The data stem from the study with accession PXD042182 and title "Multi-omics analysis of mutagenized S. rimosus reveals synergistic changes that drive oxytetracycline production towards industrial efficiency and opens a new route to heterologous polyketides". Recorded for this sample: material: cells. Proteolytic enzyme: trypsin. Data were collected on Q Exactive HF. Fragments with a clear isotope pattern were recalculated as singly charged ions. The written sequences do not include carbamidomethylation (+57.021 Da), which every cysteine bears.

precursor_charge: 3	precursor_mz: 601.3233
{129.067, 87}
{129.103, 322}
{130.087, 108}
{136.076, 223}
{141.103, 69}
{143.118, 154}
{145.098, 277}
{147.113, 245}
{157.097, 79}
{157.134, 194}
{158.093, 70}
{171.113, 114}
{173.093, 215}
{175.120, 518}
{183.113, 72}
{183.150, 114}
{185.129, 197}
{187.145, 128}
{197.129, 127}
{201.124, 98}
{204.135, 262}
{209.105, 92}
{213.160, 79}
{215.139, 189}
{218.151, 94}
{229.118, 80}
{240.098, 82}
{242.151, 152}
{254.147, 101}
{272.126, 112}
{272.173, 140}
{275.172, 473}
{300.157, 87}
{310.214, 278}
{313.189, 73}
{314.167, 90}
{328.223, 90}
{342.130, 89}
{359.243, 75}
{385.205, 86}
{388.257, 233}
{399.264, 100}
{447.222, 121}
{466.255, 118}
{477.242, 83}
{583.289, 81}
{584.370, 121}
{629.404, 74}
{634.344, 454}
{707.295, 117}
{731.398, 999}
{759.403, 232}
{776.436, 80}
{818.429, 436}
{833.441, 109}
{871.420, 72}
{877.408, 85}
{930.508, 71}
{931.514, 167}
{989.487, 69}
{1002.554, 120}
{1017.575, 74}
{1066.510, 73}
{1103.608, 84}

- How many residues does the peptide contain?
  Residues: 19.

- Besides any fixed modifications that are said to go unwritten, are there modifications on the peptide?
  No, none to report.

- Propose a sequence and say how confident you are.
  TADGVAALTAISPPAPGHR
Certainty: very strong
Other candidates: none

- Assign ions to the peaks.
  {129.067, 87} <unassigned>
{129.103, 322} <unassigned>
{130.087, 108} <unassigned>
{136.076, 223} <unassigned>
{141.103, 69} <unassigned>
{143.118, 154} <unassigned>
{145.098, 277} <a2>
{147.113, 245} <unassigned>
{157.097, 79} <unassigned>
{157.134, 194} <unassigned>
{158.093, 70} <y1-NH3>
{171.113, 114} <unassigned>
{173.093, 215} <b2>
{175.120, 518} <y1>
{183.113, 72} <unassigned>
{183.150, 114} <unassigned>
{185.129, 197} <unassigned>
{187.145, 128} <unassigned>
{197.129, 127} <unassigned>
{201.124, 98} <unassigned>
{204.135, 262} <unassigned>
{209.105, 92} <unassigned>
{213.160, 79} <unassigned>
{215.139, 189} <unassigned>
{218.151, 94} <unassigned>
{229.118, 80} <unassigned>
{240.098, 82} <unassigned>
{242.151, 152} <internal-VAA>
{254.147, 101} <unassigned>
{272.126, 112} <internal-DGV>
{272.173, 140} <unassigned>
{275.172, 473} <unassigned>
{300.157, 87} <unassigned>
{310.214, 278} <unassigned>
{313.189, 73} <unassigned>
{314.167, 90} <unassigned>
{328.223, 90} <unassigned>
{342.130, 89} <unassigned>
{359.243, 75} <unassigned>
{385.205, 86} <unassigned>
{388.257, 233} <unassigned>
{399.264, 100} <internal-LTAI>
{447.222, 121} <unassigned>
{466.255, 118} <y4>
{477.242, 83} <unassigned>
{583.289, 81} <unassigned>
{584.370, 121} <unassigned>
{629.404, 74} <unassigned>
{634.344, 454} <y6>
{707.295, 117} <unassigned>
{731.398, 999} <y7>
{759.403, 232} <unassigned>
{776.436, 80} <unassigned>
{818.429, 436} <y8>
{833.441, 109} <unassigned>
{871.420, 72} <unassigned>
{877.408, 85} <unassigned>
{930.508, 71} <unassigned>
{931.514, 167} <y9>
{989.487, 69} <unassigned>
{1002.554, 120} <y10>
{1017.575, 74} <unassigned>
{1066.510, 73} <unassigned>
{1103.608, 84} <y11>